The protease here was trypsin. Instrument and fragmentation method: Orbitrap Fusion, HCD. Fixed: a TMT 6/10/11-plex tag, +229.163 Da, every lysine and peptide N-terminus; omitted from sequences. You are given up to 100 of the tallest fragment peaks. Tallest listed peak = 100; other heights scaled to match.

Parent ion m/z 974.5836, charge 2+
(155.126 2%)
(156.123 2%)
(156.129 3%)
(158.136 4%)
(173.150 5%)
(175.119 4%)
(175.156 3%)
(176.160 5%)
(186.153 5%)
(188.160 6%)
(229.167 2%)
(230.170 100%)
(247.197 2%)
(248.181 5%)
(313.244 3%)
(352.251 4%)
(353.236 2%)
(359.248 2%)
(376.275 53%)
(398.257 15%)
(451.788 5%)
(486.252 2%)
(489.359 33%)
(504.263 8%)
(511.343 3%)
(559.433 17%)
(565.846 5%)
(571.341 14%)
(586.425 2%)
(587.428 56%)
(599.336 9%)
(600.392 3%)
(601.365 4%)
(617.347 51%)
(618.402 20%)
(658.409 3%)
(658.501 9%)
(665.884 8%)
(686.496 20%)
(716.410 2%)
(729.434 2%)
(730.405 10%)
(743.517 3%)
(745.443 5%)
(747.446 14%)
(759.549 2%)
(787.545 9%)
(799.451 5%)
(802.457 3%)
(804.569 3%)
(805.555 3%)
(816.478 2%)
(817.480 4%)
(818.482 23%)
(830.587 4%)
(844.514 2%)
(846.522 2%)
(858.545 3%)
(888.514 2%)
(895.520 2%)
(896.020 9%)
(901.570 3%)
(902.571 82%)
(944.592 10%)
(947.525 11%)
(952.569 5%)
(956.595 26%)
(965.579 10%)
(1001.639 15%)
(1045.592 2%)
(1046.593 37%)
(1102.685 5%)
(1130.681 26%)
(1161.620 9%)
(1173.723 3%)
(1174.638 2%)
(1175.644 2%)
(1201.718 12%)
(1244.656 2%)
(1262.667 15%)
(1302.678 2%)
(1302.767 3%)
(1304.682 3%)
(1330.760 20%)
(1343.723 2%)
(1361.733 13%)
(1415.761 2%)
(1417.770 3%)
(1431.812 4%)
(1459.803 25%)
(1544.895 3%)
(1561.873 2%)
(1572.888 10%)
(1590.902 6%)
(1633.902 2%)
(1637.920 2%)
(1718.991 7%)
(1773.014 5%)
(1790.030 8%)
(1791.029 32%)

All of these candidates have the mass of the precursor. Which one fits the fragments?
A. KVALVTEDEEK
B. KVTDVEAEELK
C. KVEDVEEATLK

B; KVTDVEAEELK. Count the b and y ions that match: 7 for A, 24 for B and 9 for C.

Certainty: 0.99
Ions assigned: 376.275 -> y_1, 489.359 -> y_2, 618.402 -> y_3, 747.446 -> y_4, 818.482 -> y_5, 947.525 -> y_6, 1046.593 -> y_7, 1161.620 -> y_8, 1262.667 -> y_9, 1361.733 -> y_10, 587.428 -> b_1, 686.496 -> b_2, 787.545 -> b_3, 902.571 -> b_4, 1001.639 -> b_5, 1130.681 -> b_6, 565.846 -> b_6(2+), 1201.718 -> b_7, 601.365 -> b_7(2+), 1330.760 -> b_8, 665.884 -> b_8(2+), 1459.803 -> b_9, 730.405 -> b_9(2+), 1572.888 -> b_10, 359.248 -> y_1-17, 600.392 -> y_3-18, 729.434 -> y_4-18, 1244.656 -> y_9-18, 1343.723 -> y_10-18, 559.433 -> a_1, 658.501 -> a_2, 759.549 -> a_3, 1102.685 -> a_6, 1173.723 -> a_7, 1302.767 -> a_8, 1431.812 -> a_9, 1544.895 -> a_10, 965.579 -> parent-18(2+), 230.170 -> whole tag